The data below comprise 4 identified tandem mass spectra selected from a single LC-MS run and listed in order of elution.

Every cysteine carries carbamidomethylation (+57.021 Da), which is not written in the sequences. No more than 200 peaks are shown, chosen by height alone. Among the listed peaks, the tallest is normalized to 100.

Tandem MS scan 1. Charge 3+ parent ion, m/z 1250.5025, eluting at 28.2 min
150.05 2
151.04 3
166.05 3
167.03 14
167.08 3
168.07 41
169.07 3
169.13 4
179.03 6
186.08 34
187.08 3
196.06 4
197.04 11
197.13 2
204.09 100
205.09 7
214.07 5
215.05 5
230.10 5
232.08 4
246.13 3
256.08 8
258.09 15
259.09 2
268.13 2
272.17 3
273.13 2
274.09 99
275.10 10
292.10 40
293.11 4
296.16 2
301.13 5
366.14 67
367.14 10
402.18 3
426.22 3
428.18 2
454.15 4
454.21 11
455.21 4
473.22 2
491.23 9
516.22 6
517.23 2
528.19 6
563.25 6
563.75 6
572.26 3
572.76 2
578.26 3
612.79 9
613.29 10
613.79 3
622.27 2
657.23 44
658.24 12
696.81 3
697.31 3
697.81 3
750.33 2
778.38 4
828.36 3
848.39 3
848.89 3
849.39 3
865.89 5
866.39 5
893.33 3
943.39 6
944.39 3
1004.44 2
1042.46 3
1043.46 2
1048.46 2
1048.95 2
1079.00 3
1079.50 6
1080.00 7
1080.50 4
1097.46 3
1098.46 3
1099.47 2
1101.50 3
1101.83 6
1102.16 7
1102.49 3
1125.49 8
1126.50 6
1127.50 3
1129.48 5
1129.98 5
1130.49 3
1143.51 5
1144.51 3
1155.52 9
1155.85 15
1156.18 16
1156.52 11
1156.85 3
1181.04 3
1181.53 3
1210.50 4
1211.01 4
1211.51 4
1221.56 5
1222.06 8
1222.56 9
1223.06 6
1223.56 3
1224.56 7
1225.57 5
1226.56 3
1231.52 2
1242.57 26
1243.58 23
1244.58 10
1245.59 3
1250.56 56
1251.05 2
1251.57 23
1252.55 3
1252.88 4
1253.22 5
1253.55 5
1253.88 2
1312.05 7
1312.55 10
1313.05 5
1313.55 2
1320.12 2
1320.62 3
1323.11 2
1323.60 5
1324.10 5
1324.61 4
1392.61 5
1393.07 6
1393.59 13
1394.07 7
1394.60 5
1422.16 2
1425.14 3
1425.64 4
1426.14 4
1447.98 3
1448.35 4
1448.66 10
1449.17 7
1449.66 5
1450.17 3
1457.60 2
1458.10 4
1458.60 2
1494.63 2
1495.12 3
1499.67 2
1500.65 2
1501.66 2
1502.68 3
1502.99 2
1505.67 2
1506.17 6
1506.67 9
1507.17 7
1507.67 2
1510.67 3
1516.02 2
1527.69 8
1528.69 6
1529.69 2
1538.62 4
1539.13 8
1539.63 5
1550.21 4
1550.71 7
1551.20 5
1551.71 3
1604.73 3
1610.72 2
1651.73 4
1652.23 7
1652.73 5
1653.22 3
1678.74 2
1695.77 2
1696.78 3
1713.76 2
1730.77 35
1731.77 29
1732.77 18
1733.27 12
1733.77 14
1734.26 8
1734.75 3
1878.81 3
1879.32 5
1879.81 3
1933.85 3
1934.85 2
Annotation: 168.07 (oxonium HexNAc-2H2O), 169.07 (oxonium HexNAc-2H2O isotope), 186.08 (oxonium HexNAc-H2O), 187.08 (oxonium HexNAc-H2O isotope), 204.09 (oxonium HexNAc), 205.09 (oxonium HexNAc isotope), 246.13 (a2), 274.09 (oxonium NeuAc-H2O), 275.10 (oxonium NeuAc-H2O isotope), 292.10 (oxonium NeuAc), 293.11 (oxonium NeuAc isotope), 366.14 (oxonium HexHexNAc), 367.14 (oxonium HexHexNAc isotope), 402.18 (b3), 528.19 (oxonium Hex2HexNAc), 578.26 (y5), 657.23 (oxonium HexHexNAcNeuAc), 658.24 (oxonium HexHexNAcNeuAc isotope), 750.33 (b6), 778.38 (y7), 865.89 (Y1 2+), 866.39 (Y1 2+ isotope), 1048.46 (Y3 2+), 1048.95 (Y3 2+ isotope), 1129.48 (Y4 2+), 1129.98 (Y4 2+ isotope), 1130.49 (Y4 2+ 2nd isotope), 1527.69 (Y0), 1528.69 (Y0 isotope), 1529.69 (Y0 2nd isotope), 1730.77 (Y1), 1731.77 (Y1 isotope), 1732.77 (Y1 2nd isotope), 1733.77 (Y1 3rd isotope), 1933.85 (Y2), 1934.85 (Y2 isotope)
Rank 1: CIQANYSLMENGK carrying about 2222 Da of N-glycan of unsettled composition - fairly confident
Precursor neutral mass: 3748.486 Da

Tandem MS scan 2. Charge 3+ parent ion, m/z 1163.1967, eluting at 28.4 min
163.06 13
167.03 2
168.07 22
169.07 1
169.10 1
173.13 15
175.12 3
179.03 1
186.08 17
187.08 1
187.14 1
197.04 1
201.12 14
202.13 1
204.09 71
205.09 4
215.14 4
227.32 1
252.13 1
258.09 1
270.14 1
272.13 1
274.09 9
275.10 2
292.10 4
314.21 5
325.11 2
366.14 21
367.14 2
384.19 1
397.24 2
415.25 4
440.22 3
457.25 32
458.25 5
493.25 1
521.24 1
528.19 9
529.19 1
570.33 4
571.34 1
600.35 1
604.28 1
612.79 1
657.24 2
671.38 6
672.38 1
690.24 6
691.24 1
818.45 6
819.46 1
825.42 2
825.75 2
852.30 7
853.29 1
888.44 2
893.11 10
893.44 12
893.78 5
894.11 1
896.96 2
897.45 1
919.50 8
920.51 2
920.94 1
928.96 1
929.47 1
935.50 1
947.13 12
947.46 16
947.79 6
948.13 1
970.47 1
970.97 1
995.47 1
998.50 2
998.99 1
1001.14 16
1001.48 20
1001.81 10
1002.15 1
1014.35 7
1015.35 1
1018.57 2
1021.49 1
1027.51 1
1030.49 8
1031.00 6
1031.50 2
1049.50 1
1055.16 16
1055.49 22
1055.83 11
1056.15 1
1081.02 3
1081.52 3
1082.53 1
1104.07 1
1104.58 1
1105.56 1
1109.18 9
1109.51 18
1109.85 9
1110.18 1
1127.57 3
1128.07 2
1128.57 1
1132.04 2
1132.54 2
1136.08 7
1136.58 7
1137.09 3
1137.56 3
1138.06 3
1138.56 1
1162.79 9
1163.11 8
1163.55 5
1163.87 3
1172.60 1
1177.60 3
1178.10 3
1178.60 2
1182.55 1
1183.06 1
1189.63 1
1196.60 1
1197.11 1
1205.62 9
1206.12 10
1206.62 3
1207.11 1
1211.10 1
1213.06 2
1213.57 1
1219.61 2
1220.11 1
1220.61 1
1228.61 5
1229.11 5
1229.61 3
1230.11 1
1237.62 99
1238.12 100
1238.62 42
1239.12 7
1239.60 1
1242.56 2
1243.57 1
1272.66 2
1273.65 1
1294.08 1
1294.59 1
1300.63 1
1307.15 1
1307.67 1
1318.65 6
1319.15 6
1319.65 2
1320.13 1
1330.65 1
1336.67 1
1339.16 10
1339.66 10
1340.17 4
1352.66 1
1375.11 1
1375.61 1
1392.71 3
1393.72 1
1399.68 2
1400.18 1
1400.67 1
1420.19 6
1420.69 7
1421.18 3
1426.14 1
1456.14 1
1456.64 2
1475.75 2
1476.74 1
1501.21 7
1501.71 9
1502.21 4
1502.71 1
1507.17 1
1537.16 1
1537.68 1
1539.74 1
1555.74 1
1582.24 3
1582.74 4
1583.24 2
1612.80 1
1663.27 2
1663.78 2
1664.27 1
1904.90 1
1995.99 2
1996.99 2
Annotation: 168.07 (oxonium HexNAc-2H2O), 169.07 (oxonium HexNAc-2H2O isotope), 169.10 (int. PA), 173.13 (a2), 175.12 (y1), 186.08 (oxonium HexNAc-H2O), 187.08 (oxonium HexNAc-H2O isotope), 187.14 (int. LT-CO), 201.12 (b2), 202.13 (b2 isotope), 204.09 (oxonium HexNAc), 205.09 (oxonium HexNAc isotope), 215.14 (int. LT), 252.13 (int. TPA-H2O), 270.14 (int. TPA), 314.21 (b3), 366.14 (oxonium HexHexNAc), 367.14 (oxonium HexHexNAc isotope), 384.19 (int. PATN), 397.24 (b4-H2O), 415.25 (b4), 440.22 (y4-NH3), 457.25 (y4), 458.25 (y4 isotope), 521.24 (int. PATNH), 528.19 (oxonium Hex2HexNAc), 529.19 (oxonium Hex2HexNAc isotope), 570.33 (y5), 571.34 (y5 isotope), 671.38 (y6), 672.38 (y6 isotope), 818.45 (y7), 819.46 (y7 isotope), 825.42 (Y1 3+), 825.75 (Y1 3+ isotope), 893.11 (Y2 3+), 893.44 (Y2 3+ isotope), 893.78 (Y2 3+ 2nd isotope), 894.11 (Y2 3+ 3rd isotope), 896.96 (y17-CH4SO 2+), 919.50 (y8), 928.96 (y17 2+), 935.50 (b9), 947.13 (Y3 3+), 947.46 (Y3 3+ isotope), 947.79 (Y3 3+ 2nd isotope), 948.13 (Y3 3+ 3rd isotope), 970.97 (y18-NH3 2+), 1001.14 (Y4 3+), 1001.48 (Y4 3+ isotope), 1001.81 (Y4 3+ 2nd isotope), 1002.15 (Y4 3+ 3rd isotope), 1018.57 (y9), 1055.16 (Y5 3+), 1055.49 (Y5 3+ isotope), 1055.83 (Y5 3+ 2nd isotope), 1056.15 (Y5 3+ 3rd isotope), 1136.08 (Y0 2+), 1136.58 (Y0 2+ isotope), 1137.09 (Y0 2+ 2nd isotope), 1189.63 (y11), 1237.62 (Y1 2+), 1238.12 (Y1 2+ isotope), 1238.62 (Y1 2+ 2nd isotope), 1239.12 (Y1 2+ 3rd isotope), 1318.65 (y12-H2O), 1319.65 (y12-H2O isotope), 1339.16 (Y2 2+), 1339.66 (Y2 2+ isotope), 1340.17 (Y2 2+ 2nd isotope), 1420.19 (Y3 2+), 1420.69 (Y3 2+ isotope), 1421.18 (Y3 2+ 2nd isotope), 1501.21 (Y4 2+), 1501.71 (Y4 2+ isotope), 1502.21 (Y4 2+ 2nd isotope), 1502.71 (Y4 2+ 3rd isotope), 1582.24 (Y5 2+), 1582.74 (Y5 2+ isotope), 1583.24 (Y5 2+ 2nd isotope)
Rank 1: TVLTPATNHM[Oxidation]GNVTFTIPANR with an N-glycan of about 1216 Da, composition not settled - fairly confident
Precursor neutral mass: 3486.568 Da

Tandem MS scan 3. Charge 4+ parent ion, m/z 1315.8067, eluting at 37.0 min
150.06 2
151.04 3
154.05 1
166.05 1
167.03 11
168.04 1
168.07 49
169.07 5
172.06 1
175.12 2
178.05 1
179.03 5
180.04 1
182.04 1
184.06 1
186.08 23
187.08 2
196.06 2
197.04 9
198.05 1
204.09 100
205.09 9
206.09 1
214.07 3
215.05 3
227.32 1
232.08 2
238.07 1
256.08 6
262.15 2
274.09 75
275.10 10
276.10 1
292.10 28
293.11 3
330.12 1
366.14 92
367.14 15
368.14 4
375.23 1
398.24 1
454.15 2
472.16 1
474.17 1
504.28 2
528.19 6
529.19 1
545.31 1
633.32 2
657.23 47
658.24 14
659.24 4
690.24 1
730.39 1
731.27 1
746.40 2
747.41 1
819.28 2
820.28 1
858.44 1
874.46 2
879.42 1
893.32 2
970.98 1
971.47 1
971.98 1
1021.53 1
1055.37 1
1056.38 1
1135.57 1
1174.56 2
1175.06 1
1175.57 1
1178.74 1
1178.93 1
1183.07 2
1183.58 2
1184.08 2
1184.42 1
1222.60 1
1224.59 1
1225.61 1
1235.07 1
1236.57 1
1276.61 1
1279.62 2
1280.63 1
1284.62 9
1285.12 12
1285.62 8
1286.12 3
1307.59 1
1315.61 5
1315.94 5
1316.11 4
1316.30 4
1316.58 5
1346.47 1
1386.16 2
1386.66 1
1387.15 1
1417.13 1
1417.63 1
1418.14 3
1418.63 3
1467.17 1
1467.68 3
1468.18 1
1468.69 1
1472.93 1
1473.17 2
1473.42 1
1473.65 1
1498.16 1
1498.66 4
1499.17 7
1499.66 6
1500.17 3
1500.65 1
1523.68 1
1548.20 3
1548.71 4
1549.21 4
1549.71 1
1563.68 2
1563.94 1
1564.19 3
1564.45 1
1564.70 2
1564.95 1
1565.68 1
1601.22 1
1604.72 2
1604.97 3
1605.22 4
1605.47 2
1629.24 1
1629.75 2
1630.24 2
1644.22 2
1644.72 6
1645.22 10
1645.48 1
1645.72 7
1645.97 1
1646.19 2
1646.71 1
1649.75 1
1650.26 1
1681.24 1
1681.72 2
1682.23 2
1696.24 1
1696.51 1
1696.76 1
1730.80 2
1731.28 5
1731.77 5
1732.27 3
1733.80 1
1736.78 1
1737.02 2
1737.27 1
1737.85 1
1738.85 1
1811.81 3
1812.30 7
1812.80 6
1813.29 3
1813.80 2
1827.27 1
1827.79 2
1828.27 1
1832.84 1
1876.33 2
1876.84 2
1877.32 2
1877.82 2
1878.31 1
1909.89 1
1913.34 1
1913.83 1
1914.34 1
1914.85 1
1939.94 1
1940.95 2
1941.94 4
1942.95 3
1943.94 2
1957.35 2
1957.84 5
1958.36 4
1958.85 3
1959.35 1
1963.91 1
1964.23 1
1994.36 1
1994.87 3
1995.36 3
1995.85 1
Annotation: 168.07 (oxonium HexNAc-2H2O), 169.07 (oxonium HexNAc-2H2O isotope), 175.12 (y1), 186.08 (oxonium HexNAc-H2O), 187.08 (oxonium HexNAc-H2O isotope), 204.09 (oxonium HexNAc), 205.09 (oxonium HexNAc isotope), 206.09 (oxonium HexNAc 2nd isotope), 262.15 (y2), 274.09 (oxonium NeuAc-H2O), 275.10 (oxonium NeuAc-H2O isotope), 276.10 (oxonium NeuAc-H2O 2nd isotope), 292.10 (oxonium NeuAc), 293.11 (oxonium NeuAc isotope), 366.14 (oxonium HexHexNAc), 367.14 (oxonium HexHexNAc isotope), 368.14 (oxonium HexHexNAc 2nd isotope), 375.23 (y3), 504.28 (y4), 528.19 (oxonium Hex2HexNAc), 529.19 (oxonium Hex2HexNAc isotope), 633.32 (y5), 657.23 (oxonium HexHexNAcNeuAc), 658.24 (oxonium HexHexNAcNeuAc isotope), 659.24 (oxonium HexHexNAcNeuAc 2nd isotope), 746.40 (y6), 747.41 (y6 isotope), 874.46 (y7), 1021.53 (y8), 1135.57 (y9), 1183.07 (Y0 2+), 1183.58 (Y0 2+ isotope), 1184.08 (Y0 2+ 2nd isotope), 1279.62 (y11), 1280.63 (y11 isotope), 1284.62 (Y1 2+), 1285.12 (Y1 2+ isotope), 1285.62 (Y1 2+ 2nd isotope), 1286.12 (Y1 2+ 3rd isotope), 1386.16 (Y2 2+), 1386.66 (Y2 2+ isotope), 1387.15 (Y2 2+ 2nd isotope), 1467.17 (Y3 2+), 1467.68 (Y3 2+ isotope), 1468.18 (Y3 2+ 2nd isotope), 1468.69 (Y3 2+ 3rd isotope), 1548.20 (Y4 2+), 1548.71 (Y4 2+ isotope), 1549.21 (Y4 2+ 2nd isotope), 1549.71 (Y4 2+ 3rd isotope), 1629.24 (Y5 2+), 1629.75 (Y5 2+ isotope)
Rank 1: AALAAFNAQNNGSNFQLEEISR plus an N-glycan near 2895 Da; its composition is open - fairly confident
Precursor neutral mass: 5259.198 Da

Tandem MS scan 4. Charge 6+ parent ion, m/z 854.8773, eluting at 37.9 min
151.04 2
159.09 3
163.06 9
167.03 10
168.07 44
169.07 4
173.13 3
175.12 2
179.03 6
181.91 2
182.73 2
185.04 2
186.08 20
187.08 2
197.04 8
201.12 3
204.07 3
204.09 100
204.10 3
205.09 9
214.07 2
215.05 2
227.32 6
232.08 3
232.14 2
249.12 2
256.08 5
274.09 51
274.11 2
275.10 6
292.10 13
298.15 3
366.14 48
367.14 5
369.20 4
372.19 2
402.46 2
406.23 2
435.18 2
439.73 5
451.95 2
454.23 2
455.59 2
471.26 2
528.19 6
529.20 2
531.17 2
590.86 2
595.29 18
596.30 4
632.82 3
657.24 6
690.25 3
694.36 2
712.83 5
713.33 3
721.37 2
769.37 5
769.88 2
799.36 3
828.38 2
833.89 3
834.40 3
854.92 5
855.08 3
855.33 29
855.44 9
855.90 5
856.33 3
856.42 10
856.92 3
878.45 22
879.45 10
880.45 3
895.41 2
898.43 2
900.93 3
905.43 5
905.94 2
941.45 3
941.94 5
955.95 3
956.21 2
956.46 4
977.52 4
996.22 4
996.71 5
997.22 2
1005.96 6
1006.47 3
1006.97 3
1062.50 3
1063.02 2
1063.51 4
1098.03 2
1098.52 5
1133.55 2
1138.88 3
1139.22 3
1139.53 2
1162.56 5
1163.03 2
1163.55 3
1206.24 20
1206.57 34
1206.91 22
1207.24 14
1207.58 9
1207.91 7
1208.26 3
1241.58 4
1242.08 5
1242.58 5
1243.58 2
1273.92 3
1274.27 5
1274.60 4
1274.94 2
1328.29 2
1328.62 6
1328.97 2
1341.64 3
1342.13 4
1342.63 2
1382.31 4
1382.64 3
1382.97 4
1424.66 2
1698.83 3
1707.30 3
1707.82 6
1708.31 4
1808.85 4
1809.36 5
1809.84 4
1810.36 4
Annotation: 168.07 (oxonium HexNAc-2H2O), 169.07 (oxonium HexNAc-2H2O isotope), 173.13 (a2), 175.12 (y1), 186.08 (oxonium HexNAc-H2O), 187.08 (oxonium HexNAc-H2O isotope), 201.12 (b2), 204.09 (oxonium HexNAc), 205.09 (oxonium HexNAc isotope), 232.14 (y2), 249.12 (int. FT), 274.09 (oxonium NeuAc-H2O), 275.10 (oxonium NeuAc-H2O isotope), 292.10 (oxonium NeuAc), 298.15 (y5 2+), 366.14 (oxonium HexHexNAc), 367.14 (oxonium HexHexNAc isotope), 369.20 (y3), 372.19 (b4), 439.73 (y8 2+), 454.23 (b5-NH3), 471.26 (b5), 528.19 (oxonium Hex2HexNAc), 529.20 (oxonium Hex2HexNAc isotope), 595.29 (y5), 596.30 (y5 isotope), 632.82 (y12 2+), 657.24 (oxonium HexHexNAcNeuAc), 694.36 (y6), 712.83 (y13 2+), 713.33 (y13 2+ isotope), 769.37 (y14 2+), 769.88 (y14 2+ isotope), 833.89 (y15 2+), 834.40 (y15 2+ isotope), 878.45 (y8), 879.45 (y8 isotope), 880.45 (y8 2nd isotope), 941.45 (y17 2+), 941.94 (y17 2+ isotope), 977.52 (y9), 996.22 (Y3 4+), 1005.96 (y18 2+), 1006.47 (y18 2+ isotope), 1006.97 (y18 2+ 2nd isotope), 1062.50 (y19 2+), 1098.03 (y20 2+), 1098.52 (y20 2+ isotope), 1162.56 (y21 2+), 1206.24 (Y1 3+), 1206.57 (Y1 3+ isotope), 1206.91 (Y1 3+ 2nd isotope), 1207.24 (Y1 3+ 3rd isotope), 1241.58 (y23 2+), 1242.08 (y23 2+ isotope), 1242.58 (y23 2+ 2nd isotope), 1273.92 (Y2 3+), 1341.64 (y25 2+), 1342.13 (y25 2+ isotope), 1342.63 (y25 2+ 2nd isotope), 1424.66 (y13), 1707.30 (Y0 2+), 1707.82 (Y0 2+ isotope), 1708.31 (Y0 2+ 2nd isotope), 1808.85 (Y1 2+), 1809.36 (Y1 2+ isotope)
Rank 1: SLGNVNFTVSAEALESQELCGTEVPSVPEHGR plus an N-glycan near 1711 Da; its composition is open - fairly confident
Precursor neutral mass: 5123.220 Da

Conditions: Proteins digested either in solution (ISD) or by protein aggregation capture (PAC); optional plasma pretreatments coded SMSC and RPR; LC-MS/MS proteomics. Conditions of this sample: material: plasma. Proteins were digested with trypsin. Fragmented using HCD.